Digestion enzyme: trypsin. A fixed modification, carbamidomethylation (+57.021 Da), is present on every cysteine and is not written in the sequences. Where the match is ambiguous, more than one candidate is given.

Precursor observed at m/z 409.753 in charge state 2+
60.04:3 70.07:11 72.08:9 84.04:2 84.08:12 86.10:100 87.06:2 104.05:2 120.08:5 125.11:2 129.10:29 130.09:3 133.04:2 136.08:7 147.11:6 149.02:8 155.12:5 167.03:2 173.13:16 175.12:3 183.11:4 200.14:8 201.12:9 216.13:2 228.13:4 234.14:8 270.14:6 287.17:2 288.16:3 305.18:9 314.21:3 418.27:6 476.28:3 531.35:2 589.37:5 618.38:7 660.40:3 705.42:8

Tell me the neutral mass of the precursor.
The value is 817.491 Da, the product of (m/z − 1.00728) and 2.

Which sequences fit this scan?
{"LSSLIASK": "99%"}

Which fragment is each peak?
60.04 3 S immonium
70.07 11 ?
72.08 9 ?
84.04 2 ?
84.08 12 K-17 immonium
86.10 100 L/I immonium
87.06 2 ?
104.05 2 ?
120.08 5 ?
125.11 2 ?
129.10 29 y1-18
130.09 3 y1-17
133.04 2 ?
136.08 7 ?
147.11 6 y1
149.02 8 ?
155.12 5 ?
167.03 2 ?
173.13 16 a2
175.12 3 ?
183.11 4 b2-18
200.14 8 ?
201.12 9 b2
216.13 2 y2-18
228.13 4 ?
234.14 8 y2
270.14 6 b3-18
287.17 2 y3-18
288.16 3 b3
305.18 9 y3
314.21 3 int. SLI
418.27 6 y4
476.28 3 ?
531.35 2 y5
589.37 5 ?
618.38 7 y6
660.40 3 ?
705.42 8 y7

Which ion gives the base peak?
Identity of m/z 86.10: L/I immonium - the immonium ion of leucine or isoleucine.